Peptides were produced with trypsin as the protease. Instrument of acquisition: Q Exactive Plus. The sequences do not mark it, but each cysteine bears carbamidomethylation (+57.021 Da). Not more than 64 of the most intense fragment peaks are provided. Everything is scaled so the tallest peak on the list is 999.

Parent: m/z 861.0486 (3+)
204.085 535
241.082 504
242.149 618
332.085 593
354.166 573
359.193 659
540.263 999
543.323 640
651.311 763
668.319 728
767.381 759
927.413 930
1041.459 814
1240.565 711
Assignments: 540.263 [y4]; 668.319 [y5]; 767.381 [y6]; 927.413 [y7]; 1041.459 [y8]; 1240.565 [y10]; 241.082 [b2]; 354.166 [b3]; 359.193 [y3-H2O]; 651.311 [y5-NH3]; 242.149 [int LQ]
Best candidate: [Gln->pyro-Glu]-QELQNSGLTEEEAQNCVQYETK (high, 90%)
Modifications: cyclisation to pyroglutamate on the N-terminus; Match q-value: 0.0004; Measured neutral mass: 2580.124 Da